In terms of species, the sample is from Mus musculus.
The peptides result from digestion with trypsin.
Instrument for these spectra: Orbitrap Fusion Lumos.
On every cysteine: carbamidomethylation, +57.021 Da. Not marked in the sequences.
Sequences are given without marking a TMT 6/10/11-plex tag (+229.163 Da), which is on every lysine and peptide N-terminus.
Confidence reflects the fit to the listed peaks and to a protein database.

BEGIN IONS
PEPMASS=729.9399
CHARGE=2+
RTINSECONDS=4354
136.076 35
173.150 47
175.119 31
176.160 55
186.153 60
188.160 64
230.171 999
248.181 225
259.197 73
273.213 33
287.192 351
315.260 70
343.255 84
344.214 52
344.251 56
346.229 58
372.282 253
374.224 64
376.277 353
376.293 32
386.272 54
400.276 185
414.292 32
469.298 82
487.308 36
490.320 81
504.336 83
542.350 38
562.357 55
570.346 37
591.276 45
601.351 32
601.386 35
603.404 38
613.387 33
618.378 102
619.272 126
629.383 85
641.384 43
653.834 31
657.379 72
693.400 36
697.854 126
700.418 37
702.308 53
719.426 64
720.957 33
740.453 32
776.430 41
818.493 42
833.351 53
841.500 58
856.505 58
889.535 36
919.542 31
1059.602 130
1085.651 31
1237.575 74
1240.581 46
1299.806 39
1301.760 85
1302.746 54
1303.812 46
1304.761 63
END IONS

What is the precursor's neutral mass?
Neutral mass = 2 × (m/z − 1.00728) = 1457.865 Da.

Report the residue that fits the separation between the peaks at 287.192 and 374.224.
The peaks are 87.032 apart, matching serine (S) with residue mass 87.032.

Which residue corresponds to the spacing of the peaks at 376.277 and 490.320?
Observed 114.043, residue mass 114.043, matched to asparagine (N).

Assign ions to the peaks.
376.277	y1
490.320	y2
618.378	y3
889.535	y6
1085.651	y8
287.192	b1
374.224	b2
570.346	b4
657.379	b5
841.500	b7
601.351	y3-17
259.197	a1
346.229	a2
542.350	a4
629.383	a5
230.171	cleaved tag

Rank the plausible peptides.
- GSPVSALQNK (99%)

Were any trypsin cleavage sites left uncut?
Missed sites: 0.

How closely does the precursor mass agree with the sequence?
Calc. m/z 729.9377, error +3.1 ppm.